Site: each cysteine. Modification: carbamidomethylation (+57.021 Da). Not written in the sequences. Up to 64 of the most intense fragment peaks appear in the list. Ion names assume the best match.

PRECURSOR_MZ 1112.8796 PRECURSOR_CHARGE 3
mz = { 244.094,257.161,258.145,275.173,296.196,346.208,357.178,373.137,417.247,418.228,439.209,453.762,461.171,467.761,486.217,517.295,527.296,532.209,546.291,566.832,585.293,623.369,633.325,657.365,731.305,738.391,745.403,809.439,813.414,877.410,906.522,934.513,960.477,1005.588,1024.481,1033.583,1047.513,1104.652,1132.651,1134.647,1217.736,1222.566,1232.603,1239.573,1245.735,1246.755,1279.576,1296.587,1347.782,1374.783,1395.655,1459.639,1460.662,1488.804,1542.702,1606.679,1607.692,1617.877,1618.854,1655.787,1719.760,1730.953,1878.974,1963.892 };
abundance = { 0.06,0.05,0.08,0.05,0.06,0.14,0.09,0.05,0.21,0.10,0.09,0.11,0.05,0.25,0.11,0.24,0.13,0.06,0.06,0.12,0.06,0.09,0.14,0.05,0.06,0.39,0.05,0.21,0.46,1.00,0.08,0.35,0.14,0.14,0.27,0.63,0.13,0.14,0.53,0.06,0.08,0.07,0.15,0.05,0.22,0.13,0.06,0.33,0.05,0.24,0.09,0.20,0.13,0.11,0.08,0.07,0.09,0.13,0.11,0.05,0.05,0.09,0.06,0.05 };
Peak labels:
internal-EN	244.094
y2-H2O	257.161
y2-NH3	258.145
y2	275.173
internal-PVV	296.196
y3	346.208
internal-LEN	357.178
internal-ENE	373.137
y4	417.247
b8++	418.228
y8++	439.209
internal-PM(ox)SE	461.171
b9++	467.761
internal-LENE	486.217
b10++	517.295
b5	527.296
internal-PM(ox)SEA	532.209
y5	546.291
b11++	566.832
b12++	623.369
y6	633.325
b7	738.391
b15++	809.439
y8-CH4SO	813.414
y8	877.410
a9	906.522
b9	934.513
y9-CH4SO	960.477
a10	1005.588
y9	1024.481
b10	1033.583
y10-CH4SO	1047.513
a11	1104.652
b11	1132.651
a12	1217.736
y12-CH4SO	1232.603
y11	1239.573
b12	1245.735
y12-NH3	1279.576
y12	1296.587
b13	1374.783
y13-CH4SO	1395.655
y13	1459.639
b14	1488.804
y14-CH4SO	1542.702
y14	1606.679
y14 isotope	1607.692
b15	1617.877
y15-CH4SO	1655.787
y15	1719.760
b16	1730.953
Putative peptide: AAIRDPNPVVVLENELM(ox)YGQSFPM(ox)SEAAQK
Est. probability: 99%
Modifications: oxidation on M17 and oxidation on M24; Calculated monoisotopic mass: 3335.6166 Da; Error: +0.1 ppm; Intensity explained: 90%; Stretches of unproven order: A1-D5, P6-N7, Q20-S21, P23-M24, Q29-K30

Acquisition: Material from Fusarium graminearum was analysed. Stress granule-enriched fraction separated by SDS-PAGE; bands excised and trypsin digested; EASY-nLC-1000 with PepMap C18, 90 min gradient; Q Exactive, positive mode, data-dependent top-10 HCD. The sample: extract: stress granule-enriched fraction. Digestion of the proteins employed trypsin. The data come from Q Exactive.